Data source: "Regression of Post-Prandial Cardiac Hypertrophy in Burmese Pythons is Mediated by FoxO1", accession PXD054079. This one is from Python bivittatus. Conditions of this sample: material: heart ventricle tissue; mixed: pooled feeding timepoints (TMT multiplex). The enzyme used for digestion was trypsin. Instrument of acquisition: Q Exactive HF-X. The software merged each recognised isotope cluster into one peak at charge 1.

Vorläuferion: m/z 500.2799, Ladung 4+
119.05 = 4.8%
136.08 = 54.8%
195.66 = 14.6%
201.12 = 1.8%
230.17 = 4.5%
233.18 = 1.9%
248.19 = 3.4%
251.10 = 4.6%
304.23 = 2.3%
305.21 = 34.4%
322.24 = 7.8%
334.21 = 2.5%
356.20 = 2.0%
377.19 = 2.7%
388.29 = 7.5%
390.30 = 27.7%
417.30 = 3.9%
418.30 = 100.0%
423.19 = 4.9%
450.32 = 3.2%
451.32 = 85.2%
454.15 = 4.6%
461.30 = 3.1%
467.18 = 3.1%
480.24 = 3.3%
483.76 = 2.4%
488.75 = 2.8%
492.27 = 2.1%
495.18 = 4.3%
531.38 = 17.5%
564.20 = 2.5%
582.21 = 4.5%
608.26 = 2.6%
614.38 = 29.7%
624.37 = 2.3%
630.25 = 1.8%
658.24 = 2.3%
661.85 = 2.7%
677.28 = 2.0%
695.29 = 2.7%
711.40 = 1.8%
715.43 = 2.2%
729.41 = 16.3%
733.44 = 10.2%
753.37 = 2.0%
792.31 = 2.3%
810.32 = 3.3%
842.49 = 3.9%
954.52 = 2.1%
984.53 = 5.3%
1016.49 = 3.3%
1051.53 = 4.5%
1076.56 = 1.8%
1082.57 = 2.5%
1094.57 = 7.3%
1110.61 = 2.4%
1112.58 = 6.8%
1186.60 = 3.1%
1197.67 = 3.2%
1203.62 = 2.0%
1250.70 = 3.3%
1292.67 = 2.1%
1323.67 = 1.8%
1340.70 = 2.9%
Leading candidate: (+304.21)-ILSDLTGQLDYK(+304.21) plus an aluminium ion in place of three protons (+23.958 Da), site not determined
Match confidence: 0.90
Protein: Trifunctional enzyme subunit alpha, mitochondrial (HADHA, A0A9F2NGY9) | Position in protein: 431-442 | Measured neutral mass: 1997.090 Da
Fragment matches:
119.05 = 4.8% [?]
136.08 = 54.8% [Imm-Y]
195.66 = 14.6% [?]
201.12 = 1.8% [int LS]
230.17 = 4.5% [?]
233.18 = 1.9% [?]
248.19 = 3.4% [?]
251.10 = 4.6% [?]
304.23 = 2.3% [?]
305.21 = 34.4% [intact tag]
322.24 = 7.8% [?]
334.21 = 2.5% [?]
356.20 = 2.0% [?]
377.19 = 2.7% [y3^2+]
388.29 = 7.5% [?]
390.30 = 27.7% [a1]
417.30 = 3.9% [?]
418.30 = 100.0% [b1]
423.19 = 4.9% [?]
450.32 = 3.2% [?]
451.32 = 85.2% [y1]
454.15 = 4.6% [?]
461.30 = 3.1% [?]
467.18 = 3.1% [?]
480.24 = 3.3% [?]
483.76 = 2.4% [?]
488.75 = 2.8% [y5-H2O^2+]
492.27 = 2.1% [?]
495.18 = 4.3% [?]
531.38 = 17.5% [b2]
564.20 = 2.5% [?]
582.21 = 4.5% [?]
608.26 = 2.6% [?]
614.38 = 29.7% [y2]
624.37 = 2.3% [?]
630.25 = 1.8% [?]
658.24 = 2.3% [?]
661.85 = 2.7% [?]
677.28 = 2.0% [?]
695.29 = 2.7% [?]
711.40 = 1.8% [?]
715.43 = 2.2% [b4-H2O]
729.41 = 16.3% [?]
733.44 = 10.2% [b4]
753.37 = 2.0% [y3]
792.31 = 2.3% [?]
810.32 = 3.3% [?]
842.49 = 3.9% [?]
954.52 = 2.1% [?]
984.53 = 5.3% [?]
1016.49 = 3.3% [?]
1051.53 = 4.5% [y6]
1076.56 = 1.8% [?]
1082.57 = 2.5% [?]
1094.57 = 7.3% [?]
1110.61 = 2.4% [?]
1112.58 = 6.8% [?]
1186.60 = 3.1% [?]
1197.67 = 3.2% [?]
1203.62 = 2.0% [?]
1250.70 = 3.3% [?]
1292.67 = 2.1% [?]
1323.67 = 1.8% [?]
1340.70 = 2.9% [?]